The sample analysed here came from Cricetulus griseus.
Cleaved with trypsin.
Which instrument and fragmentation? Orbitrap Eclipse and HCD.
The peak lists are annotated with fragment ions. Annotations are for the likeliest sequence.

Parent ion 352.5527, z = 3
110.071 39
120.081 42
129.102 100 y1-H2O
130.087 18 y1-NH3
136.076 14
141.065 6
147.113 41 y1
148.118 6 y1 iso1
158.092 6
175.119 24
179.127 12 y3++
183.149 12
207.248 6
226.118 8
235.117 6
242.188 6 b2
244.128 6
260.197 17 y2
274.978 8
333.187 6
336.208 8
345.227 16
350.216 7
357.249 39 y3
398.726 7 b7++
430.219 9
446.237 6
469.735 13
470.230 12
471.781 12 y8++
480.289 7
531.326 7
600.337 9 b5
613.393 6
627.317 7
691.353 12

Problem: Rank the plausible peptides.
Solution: LKDDKVPLK
Reliability: 0.99

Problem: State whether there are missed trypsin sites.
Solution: Yes, 2: after K2 and K5.

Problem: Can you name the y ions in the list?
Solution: y1, y2, y3 and y8.

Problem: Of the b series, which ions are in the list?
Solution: b2, b5 and b7.